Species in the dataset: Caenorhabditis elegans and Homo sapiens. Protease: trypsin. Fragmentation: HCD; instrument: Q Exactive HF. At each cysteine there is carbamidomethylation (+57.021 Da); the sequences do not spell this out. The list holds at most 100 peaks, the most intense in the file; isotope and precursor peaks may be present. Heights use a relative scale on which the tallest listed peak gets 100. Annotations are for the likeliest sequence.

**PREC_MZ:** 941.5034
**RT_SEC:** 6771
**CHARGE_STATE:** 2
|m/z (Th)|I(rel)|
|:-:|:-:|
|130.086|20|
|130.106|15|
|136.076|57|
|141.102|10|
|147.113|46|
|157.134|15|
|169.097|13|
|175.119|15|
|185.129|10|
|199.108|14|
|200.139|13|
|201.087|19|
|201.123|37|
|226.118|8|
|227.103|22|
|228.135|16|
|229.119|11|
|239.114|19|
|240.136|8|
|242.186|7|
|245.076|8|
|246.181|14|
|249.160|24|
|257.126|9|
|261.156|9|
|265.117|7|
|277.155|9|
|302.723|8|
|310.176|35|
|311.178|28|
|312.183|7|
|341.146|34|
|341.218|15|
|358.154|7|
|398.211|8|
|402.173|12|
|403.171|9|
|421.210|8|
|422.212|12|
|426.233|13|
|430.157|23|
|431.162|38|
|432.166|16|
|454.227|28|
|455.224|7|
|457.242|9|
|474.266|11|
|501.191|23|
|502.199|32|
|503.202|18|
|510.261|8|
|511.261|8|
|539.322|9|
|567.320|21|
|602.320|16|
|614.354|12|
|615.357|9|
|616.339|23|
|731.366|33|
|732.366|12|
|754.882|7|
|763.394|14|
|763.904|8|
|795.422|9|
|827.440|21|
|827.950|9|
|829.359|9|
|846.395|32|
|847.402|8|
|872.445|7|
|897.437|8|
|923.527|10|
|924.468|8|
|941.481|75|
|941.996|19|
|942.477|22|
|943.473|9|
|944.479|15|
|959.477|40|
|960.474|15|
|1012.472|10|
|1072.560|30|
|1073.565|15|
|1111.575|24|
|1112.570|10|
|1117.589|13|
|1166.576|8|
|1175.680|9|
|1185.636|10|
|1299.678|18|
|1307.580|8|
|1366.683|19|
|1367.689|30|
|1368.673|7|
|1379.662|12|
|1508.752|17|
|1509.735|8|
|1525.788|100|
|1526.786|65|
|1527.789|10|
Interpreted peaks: y1 +K at 147.113; y2 +V at 246.181; y4 +NN at 474.266; y5 +Q at 602.320; y6 +E at 731.366; y7 +D at 846.395; y8 +L at 959.477; y9 +L at 1072.560; y10 +L at 1185.636; y11 +N at 1299.678; y13 +PE at 1525.788; y13²⁺ at 763.394; y14²⁺ +K at 827.440; b2 +DL at 229.119; b8 at 923.527; y1-NH3 at 130.086; y4-NH3 at 457.242; y7-NH3 at 829.359; y13-NH3 at 1508.752; y13-NH3²⁺ at 754.882; b10-H2O²⁺ at 567.320; a2 at 201.123; internal PEN at 341.146; internal NLL at 341.218; internal PENL at 454.227; y6+i at 732.366; y7+i at 847.402; y8+i at 960.474; y9+i at 1073.565; y13+i at 1526.786; y13+2i at 1527.789
Plausible peptides:
* DLKPENLLLDEQNNVK	almost certain
Chemical formula: C81H136N22O29
Mass error: +4.2 ppm
Share of listed intensity explained: 41%
Observed mass: 1880.992 Da
Residues whose order the peaks leave open: D1-L2, P4-E5